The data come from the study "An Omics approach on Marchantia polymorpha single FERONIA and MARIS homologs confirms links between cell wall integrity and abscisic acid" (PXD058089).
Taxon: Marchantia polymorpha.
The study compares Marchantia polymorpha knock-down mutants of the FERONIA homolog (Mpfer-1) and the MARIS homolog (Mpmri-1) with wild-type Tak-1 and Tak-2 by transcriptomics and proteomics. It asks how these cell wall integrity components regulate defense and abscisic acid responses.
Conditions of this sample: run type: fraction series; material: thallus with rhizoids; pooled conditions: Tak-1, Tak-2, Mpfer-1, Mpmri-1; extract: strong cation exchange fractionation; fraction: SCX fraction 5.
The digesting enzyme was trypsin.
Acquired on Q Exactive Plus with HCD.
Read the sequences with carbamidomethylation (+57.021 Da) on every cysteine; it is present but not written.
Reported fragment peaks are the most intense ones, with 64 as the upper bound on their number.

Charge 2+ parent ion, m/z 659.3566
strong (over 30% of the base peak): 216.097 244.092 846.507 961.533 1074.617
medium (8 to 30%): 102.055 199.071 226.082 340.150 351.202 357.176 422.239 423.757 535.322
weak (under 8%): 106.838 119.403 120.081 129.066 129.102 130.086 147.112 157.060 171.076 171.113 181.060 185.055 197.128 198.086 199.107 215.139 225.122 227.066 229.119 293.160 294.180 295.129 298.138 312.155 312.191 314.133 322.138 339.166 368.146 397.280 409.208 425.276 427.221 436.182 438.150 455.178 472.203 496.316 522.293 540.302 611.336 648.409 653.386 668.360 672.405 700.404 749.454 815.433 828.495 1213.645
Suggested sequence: NEIDPTLIAGFK (99%)
Elemental formula: C60H96N14O19
Error: +0.8 ppm
Bond coverage: 10 of 11
Measured neutral mass: 1316.699 Da
Order taken from the database: N1-E2
Peak annotations: 147.11 = y1, 294.18 = y2, 351.20 = y3, 422.24 = y4, 535.32 = y5, 648.41 = y6, 749.45 = y7, 846.51 = y8, 423.76 = y8++, 961.53 = y9, 1074.62 = y10, 244.09 = b2, 357.18 = b3, 472.20 = b4, 129.10 = y1-H2O, 130.09 = y1-NH3, 828.50 = y8-H2O, 226.08 = b2-H2O, 227.07 = b2-NH3, 339.17 = b3-H2O, 340.15 = b3-NH3, 455.18 = b4-NH3, 216.10 = a2, 129.07 = internal-AG, 171.11 = internal-PT-CO, 197.13 = internal-TL-H2O, 199.11 = internal-PT, 215.14 = internal-TL, 229.12 = internal-ID, 312.19 = internal-PTL, 314.13 = internal-DPT, 425.28 = internal-PTLI, 427.22 = internal-IDPT, 496.32 = internal-PTLIA, 102.06 = imm. E, 120.08 = imm. F